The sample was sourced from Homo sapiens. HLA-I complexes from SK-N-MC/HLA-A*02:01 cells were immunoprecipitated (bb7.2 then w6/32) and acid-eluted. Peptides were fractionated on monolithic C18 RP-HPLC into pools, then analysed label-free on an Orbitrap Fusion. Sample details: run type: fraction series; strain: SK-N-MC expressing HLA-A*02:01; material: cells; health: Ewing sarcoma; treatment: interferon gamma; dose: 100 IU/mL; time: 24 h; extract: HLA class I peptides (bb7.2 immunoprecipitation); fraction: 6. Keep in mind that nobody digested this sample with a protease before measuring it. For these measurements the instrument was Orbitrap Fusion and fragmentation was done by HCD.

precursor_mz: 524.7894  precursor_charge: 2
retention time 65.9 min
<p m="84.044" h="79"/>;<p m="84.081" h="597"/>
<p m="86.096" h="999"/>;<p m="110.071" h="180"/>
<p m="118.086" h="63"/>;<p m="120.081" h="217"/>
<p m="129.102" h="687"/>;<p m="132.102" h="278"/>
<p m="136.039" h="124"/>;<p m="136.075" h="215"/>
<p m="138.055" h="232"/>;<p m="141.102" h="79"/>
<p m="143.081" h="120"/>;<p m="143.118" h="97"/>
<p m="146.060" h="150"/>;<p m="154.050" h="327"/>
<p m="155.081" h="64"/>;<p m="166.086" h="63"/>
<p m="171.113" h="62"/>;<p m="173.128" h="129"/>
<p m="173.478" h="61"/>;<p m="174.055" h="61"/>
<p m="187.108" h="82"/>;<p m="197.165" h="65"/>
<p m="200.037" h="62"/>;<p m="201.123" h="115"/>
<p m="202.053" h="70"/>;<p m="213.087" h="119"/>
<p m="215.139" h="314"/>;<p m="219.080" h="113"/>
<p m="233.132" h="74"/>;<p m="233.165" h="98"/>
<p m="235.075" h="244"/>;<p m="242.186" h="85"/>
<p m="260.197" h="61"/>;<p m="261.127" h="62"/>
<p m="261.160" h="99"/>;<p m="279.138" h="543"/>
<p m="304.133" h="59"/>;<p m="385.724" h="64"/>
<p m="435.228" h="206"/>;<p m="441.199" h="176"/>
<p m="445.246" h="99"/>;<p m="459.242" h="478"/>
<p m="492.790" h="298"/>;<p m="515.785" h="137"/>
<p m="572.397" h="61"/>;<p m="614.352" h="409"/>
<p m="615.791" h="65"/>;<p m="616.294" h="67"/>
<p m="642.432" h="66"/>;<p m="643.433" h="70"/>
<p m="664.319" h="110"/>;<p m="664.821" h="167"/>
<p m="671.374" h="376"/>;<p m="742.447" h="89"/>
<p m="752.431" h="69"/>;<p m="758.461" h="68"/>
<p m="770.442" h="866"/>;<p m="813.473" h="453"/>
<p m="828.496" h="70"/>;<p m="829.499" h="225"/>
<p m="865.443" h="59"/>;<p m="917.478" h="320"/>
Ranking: {"KLSDGIGVM(ox)L": 0.99}
Formula: C45H81N11O15S
Calculated mass: 1047.5634 Da
Share of listed intensity explained: 51%
Cleavages seen: 5 of 9
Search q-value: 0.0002
Source protein: DNA mismatch repair protein Msh6 (MSH6, P52701)
Precursor neutral mass: 1047.564 Da
Order not fixed by the main ion series: K1-L2, S3-I6
Identified fragments:
84.081 → immonium K-17
86.096 → immonium L/I
132.102 → y1
215.139 → y2-64
242.186 → b2
261.127 → y2-18
279.138 → y2
304.133 → int(GVM(ox))
385.724 → b8^2
435.228 → y4
459.242 → b9^2
492.790 → p-64^2
515.785 → p-18^2
614.352 → b6
671.374 → b7
742.447 → a8
752.431 → b8-18
770.442 → b8
917.478 → b9